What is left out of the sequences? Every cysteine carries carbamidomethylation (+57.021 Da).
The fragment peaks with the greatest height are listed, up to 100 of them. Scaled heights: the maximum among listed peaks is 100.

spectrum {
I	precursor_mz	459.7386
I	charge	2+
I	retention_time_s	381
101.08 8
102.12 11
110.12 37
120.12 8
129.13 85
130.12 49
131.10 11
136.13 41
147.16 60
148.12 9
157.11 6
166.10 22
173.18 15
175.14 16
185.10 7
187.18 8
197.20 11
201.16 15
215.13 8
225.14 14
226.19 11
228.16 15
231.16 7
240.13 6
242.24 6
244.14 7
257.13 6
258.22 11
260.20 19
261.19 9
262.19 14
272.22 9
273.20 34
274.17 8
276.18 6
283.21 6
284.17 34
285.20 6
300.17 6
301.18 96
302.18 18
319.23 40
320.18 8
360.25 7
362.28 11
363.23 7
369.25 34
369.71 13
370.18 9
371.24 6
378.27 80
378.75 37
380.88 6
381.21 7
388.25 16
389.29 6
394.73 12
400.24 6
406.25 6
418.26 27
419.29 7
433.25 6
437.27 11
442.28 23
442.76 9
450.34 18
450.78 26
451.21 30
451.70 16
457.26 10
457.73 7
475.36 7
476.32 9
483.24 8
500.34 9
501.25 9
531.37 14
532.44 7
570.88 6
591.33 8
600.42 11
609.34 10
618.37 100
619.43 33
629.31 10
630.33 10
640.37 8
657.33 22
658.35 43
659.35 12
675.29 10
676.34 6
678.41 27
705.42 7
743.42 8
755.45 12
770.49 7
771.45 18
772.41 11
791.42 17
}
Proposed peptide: YHSLVGDK
Conf.: confident
Formula: C41H63N11O13 | Precursor mass error: +2.1 ppm | Backbone bonds with an ion: 7 of 7 | Species: Nitrosopumilus maritimus
Peak assignments:
- y1+, 147.16
- y2+, 262.19
- y3+, 319.23
- y4+, 418.26
- y5+, 531.37
- y6+, 618.37
- y7+, 755.45
- y7++, 378.27
- b2+, 301.18
- b3+, 388.25
- b6+, 657.33
- y1-H2O+, 129.13
- y2-H2O+, 244.14
- y4-H2O+, 400.24
- b2-H2O+, 283.21
- b4-H2O+, 483.24
- a2+, 273.20
- a3+, 360.25
- b5+ or y6-H2O+, 600.42
- precursor-H2O++, 450.78
- imm H, 110.12
- y4+ isotope, 419.29
- y6+ isotope, 619.43

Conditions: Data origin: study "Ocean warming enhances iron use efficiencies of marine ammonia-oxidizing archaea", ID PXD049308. Species: Nitrosopumilus maritimus SCM1. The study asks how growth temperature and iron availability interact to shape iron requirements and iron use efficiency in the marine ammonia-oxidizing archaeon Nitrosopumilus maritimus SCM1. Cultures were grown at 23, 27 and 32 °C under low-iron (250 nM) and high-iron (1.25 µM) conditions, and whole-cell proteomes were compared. The protease used was trypsin. Source instrument: Orbitrap Fusion. Expect fragment mass errors of up to 0.5 m/z.